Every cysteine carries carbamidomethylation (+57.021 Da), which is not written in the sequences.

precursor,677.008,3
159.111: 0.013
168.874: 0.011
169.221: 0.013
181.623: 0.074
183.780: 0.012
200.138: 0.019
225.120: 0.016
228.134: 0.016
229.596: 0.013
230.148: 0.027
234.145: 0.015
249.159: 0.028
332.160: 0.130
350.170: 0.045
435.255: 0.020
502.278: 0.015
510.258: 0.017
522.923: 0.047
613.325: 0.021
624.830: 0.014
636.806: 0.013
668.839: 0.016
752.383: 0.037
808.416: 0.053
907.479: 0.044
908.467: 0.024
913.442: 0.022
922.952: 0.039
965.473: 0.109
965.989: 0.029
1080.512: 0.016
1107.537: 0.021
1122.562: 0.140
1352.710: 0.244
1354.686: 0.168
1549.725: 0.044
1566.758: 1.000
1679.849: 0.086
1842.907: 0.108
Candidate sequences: {"VSYIPDEQIAQGPENGRR": "highly likely"}
Molecular formula: C86H137N27O30; Theoretical neutral mass: 2028.0025 Da; Share of listed intensity explained: 64%; Bond coverage: 8 of 17; From protein: Insulin-like growth factor 2 mRNA-binding protein 1 (IGF2BP1, Q9NZI8); Residues: 151-168
Identified fragments:
502.28  y4
913.44  y8
613.33  y11++
1354.69  y12
1566.76  y14
1679.85  y15
1842.91  y16
965.47  y17++
350.17  b3
668.84  y12-H2O++
1549.73  y14-NH3
332.16  b3-H2O
159.11  a2

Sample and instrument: Sample species: Homo sapiens. The sample: strain: HTR-8/SVneo; material: cell lysate; treatment: anti-HA immunoprecipitation; extract: anti-HA immunoprecipitate, in-gel tryptic digest. Proteins were cut into peptides with trypsin. Which instrument? Orbitrap Eclipse. Charge deconvolution was applied to those fragments whose charge was readable.